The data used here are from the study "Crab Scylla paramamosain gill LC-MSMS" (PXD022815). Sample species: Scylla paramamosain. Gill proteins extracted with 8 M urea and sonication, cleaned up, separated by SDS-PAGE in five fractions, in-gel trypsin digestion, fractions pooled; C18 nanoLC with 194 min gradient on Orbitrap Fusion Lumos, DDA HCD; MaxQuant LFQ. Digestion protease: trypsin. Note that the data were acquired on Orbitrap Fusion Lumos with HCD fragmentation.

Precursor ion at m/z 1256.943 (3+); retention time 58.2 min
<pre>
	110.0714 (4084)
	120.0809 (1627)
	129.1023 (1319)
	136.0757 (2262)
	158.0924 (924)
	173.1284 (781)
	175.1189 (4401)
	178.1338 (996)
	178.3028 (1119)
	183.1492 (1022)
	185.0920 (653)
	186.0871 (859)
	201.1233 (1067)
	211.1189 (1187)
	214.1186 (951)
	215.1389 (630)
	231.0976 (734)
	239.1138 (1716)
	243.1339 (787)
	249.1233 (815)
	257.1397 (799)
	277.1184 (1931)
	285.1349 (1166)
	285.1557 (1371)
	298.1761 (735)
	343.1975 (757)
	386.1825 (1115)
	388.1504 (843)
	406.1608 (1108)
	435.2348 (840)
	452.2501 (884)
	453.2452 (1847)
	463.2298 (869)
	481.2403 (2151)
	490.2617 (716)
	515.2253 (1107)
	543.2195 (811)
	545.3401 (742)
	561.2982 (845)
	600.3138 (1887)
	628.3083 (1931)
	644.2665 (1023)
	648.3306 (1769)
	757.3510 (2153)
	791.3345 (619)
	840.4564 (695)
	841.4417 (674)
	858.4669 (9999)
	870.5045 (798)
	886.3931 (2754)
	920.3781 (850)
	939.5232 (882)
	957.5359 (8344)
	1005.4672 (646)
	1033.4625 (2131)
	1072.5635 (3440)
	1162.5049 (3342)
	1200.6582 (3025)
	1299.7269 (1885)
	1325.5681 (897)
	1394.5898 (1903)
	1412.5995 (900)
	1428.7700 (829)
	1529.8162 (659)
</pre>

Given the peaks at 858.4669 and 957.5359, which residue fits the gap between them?
For a gap of 99.0690, the match is valine (V), with residue mass 99.0684.

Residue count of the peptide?
Its length is 33 residues.

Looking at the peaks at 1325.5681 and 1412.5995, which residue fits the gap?
Gap 87.0314: serine (S), residue mass 87.0320.

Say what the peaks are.
* 858.4669 = y8
* 957.5359 = y9
* 175.1189 = y1
* 110.0714 = imm(H)
* 1072.5635 = y10
* 1162.5049 = b9
* 1200.6582 = y11
* 886.3931 = b7
* 136.0757 = imm(Y)
* 757.3510 = b6
* 481.2403 = b4
* 1033.4625 = b8
* 277.1184 = FE internal
* 628.3083 = b5
* 1394.5898 = b11-H2O
* 600.3138 = a5
* 1299.7269 = y12
* 453.2452 = a4
* 648.3306 = y6
* 239.1138 = TH internal
* 120.0809 = imm(F)
* 285.1557 = VNA internal
* 211.1189 = TH-CO internal
* 285.1349 = HF internal
* 386.1825 = THF internal
* 406.1608 = FEE internal
* 515.2253 = ETHF internal
* 201.1233 = SL internal
* 214.1186 = VN internal
* 158.0924 = y1-NH3
* 1412.5995 = b11
* 1325.5681 = b10
* 939.5232 = y9-H2O
* 463.2298 = b4-H2O
* 186.0871 = NA internal
* 561.2982 = y5
* 388.1504 = FEE-H2O internal
* 1428.7700 = y13
* 249.1233 = FE-CO internal
* 543.2195 = HFEE internal
* 257.1397 = HF-CO internal
* 243.1339 = b2
* 173.1284 = SL-CO internal
* 343.1975 = VKD internal
* 298.1761 = PIS internal
* 231.0976 = ET internal
* 490.2617 = y4
* 840.4564 = y8-H2O
* 841.4417 = y8-NH3
* 1529.8162 = y14
* 1005.4672 = a8
* 215.1389 = a2

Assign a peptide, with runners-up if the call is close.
{"LETHFEEFEYSLVNAVDDTTEVKDVPISATVDR": "99%"}

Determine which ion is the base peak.
m/z 858.4669, ion y8, the last 8 residues (PISATVDR), charge 1+.

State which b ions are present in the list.
b2, b4, b5, b6, b7, b8, b9, b10 and b11.

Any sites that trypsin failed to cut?
1 skipped, after K23.